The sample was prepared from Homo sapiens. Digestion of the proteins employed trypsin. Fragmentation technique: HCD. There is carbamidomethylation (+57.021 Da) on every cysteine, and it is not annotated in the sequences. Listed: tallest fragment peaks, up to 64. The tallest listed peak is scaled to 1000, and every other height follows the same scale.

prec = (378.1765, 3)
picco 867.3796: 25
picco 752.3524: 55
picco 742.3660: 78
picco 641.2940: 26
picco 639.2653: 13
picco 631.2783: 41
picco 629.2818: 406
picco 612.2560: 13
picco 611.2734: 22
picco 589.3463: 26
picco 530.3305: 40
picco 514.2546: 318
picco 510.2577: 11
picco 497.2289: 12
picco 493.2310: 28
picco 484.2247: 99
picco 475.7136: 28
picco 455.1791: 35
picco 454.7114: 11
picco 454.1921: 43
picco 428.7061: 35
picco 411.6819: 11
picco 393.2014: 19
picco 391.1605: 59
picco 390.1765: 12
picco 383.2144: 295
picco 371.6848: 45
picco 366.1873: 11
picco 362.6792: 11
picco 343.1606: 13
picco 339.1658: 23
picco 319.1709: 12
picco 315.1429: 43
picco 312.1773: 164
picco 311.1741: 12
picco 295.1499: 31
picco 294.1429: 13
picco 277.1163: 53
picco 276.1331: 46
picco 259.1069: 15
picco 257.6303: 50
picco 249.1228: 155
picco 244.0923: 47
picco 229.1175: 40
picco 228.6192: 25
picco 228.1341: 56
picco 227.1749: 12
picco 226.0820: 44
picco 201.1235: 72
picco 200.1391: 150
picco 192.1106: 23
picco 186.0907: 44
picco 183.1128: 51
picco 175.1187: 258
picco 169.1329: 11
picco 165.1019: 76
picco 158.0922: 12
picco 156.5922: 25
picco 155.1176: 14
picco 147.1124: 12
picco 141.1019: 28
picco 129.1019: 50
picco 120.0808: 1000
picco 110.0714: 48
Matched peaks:
y1 +R: 175.1187
y2 +H: 312.1773
y2++: 156.5922
y3 +A: 383.2144
y3++: 192.1106
y4 +M: 514.2546
y4++: 257.6303
y5 +D: 629.2818
y5++: 315.1429
y6 +L: 742.3660
y6++: 371.6848
y7++ +N: 428.7061
y8++ +Q[Deamidated]: 493.2310
b2 +FQ[Deamidated]: 277.1163
b3 +N: 391.1605
y1-NH3: 158.0922
y2-NH3: 295.1499
y3-NH3: 366.1873
y4-NH3: 497.2289
y5-H2O: 611.2734
y5-NH3: 612.2560
y6-H2O++: 362.6792
y8-H2O++: 484.2247
b2-H2O: 259.1069
a2: 249.1228
int(NL-CO): 200.1391
int(LD-CO): 201.1235
int(NL): 228.1341
int(LD): 229.1175
int(Q[Deamidated]N): 244.0923
int(NLD): 343.1606
Imm-H: 110.0714
Imm-F: 120.0808
Candidates, best first:
#1 FQ[Deamidated]NLDMAHR, probability 80%
#2 FQN[Deamidated]LDMAHR, probability 15%
Localization is not certain.
Protein match: Putative RNA-binding protein 15B (RBM15B, Q8NDT2)
Location: 384-392
Protein's organism: Homo sapiens
Precursor neutral mass: 1131.508 Da